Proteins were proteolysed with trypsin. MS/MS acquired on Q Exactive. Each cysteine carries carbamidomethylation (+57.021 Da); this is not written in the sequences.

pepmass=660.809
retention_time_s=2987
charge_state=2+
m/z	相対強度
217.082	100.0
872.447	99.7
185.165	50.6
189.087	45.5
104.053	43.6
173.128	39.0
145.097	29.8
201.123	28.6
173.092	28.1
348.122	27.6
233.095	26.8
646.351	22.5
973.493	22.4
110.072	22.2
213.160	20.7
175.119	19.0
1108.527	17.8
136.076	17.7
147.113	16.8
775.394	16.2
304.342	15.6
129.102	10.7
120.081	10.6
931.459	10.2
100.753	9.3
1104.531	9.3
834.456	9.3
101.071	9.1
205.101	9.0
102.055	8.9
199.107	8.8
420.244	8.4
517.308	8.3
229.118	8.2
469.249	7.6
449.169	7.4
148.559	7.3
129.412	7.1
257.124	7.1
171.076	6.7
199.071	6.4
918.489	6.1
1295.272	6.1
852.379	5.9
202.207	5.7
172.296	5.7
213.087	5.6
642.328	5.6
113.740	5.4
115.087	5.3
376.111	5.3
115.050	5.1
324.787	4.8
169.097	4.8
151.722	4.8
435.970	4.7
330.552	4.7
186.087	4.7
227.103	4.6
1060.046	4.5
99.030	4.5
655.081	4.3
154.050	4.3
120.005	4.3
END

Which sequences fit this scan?
SEMTPEELTQR
Confidence in the match: confident
Other contenders: -

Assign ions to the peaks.
  175.119 y1
  517.308 y4
  646.351 y5
  775.394 y6
  872.447 y7
  973.493 y8
  1104.531 y9
  217.082 b2
  348.122 b3
  449.169 b4
  199.071 b2-H2O
  189.087 a2
  199.107 internal TP
  205.101 internal MT-CO
  227.103 internal PE
  233.095 internal MT
  101.071 immonium Q
  102.055 immonium E
  104.053 immonium M

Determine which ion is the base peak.
The signal at m/z 217.082 is annotated b2: the first 2 residues (SE), charge 1+.

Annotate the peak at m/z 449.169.
Ion: b4. m/z: 449.169. Corresponds to the first 4 residues (SEMT), charge 1+.

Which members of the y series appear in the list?
y1, y4, y5, y6, y7, y8 and y9.

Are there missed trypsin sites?
No missed sites.